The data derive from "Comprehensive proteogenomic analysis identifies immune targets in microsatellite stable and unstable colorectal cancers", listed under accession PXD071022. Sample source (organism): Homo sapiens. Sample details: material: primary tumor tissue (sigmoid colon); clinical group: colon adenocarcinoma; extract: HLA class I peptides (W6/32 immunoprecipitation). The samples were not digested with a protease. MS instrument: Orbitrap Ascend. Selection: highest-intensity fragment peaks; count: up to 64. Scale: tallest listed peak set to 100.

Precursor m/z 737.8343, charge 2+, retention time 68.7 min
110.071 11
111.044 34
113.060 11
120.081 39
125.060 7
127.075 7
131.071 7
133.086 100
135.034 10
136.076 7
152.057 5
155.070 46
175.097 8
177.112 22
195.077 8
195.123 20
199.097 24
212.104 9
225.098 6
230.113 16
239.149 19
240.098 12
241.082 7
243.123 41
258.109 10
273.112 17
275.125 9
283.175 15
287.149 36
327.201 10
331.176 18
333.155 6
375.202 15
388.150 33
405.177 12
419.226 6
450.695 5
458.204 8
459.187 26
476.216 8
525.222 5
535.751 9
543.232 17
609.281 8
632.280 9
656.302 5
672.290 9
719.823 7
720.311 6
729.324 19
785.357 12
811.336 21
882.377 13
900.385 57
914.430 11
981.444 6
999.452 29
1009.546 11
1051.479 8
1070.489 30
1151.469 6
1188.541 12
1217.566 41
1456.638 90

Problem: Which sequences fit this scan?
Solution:
#1 QEFAVDLEHHSY - 0.99

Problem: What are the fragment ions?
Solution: 110.071: Imm-H | 120.081: Imm-F | 136.076: Imm-Y | 225.098: int. HS | 230.113: a2 | 240.098: b2-H2O | 241.082: b2-NH3 | 258.109: b2 | 275.125: int. HH | 388.150: b3-NH3 | 405.177: b3 | 450.695: y7²⁺ | 458.204: b4-H2O | 459.187: b4-NH3 | 476.216: b4 | 525.222: y4-H2O | 535.751: y9²⁺ | 543.232: y4 | 609.281: y10²⁺ | 672.290: b6-H2O | 729.324: prec-NH3²⁺ | 785.357: y6 | 882.377: y7-H2O | 900.385: y7 | 914.430: b8-H2O | 981.444: y8-H2O | 999.452: y8 | 1051.479: b9-H2O | 1070.489: y9 | 1188.541: b10-H2O | 1217.566: y10

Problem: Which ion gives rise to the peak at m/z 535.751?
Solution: m/z 535.751 is identified as y9²⁺, representing the last 9 residues (AVDLEHHSY), charge 2+.

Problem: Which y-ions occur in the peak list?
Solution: y4, y6, y7, y8, y9 and y10.

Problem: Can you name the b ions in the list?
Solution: b2, b3 and b4.

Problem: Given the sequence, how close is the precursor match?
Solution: Compared with the calculated m/z (737.8335), the error amounts to +1.1 ppm.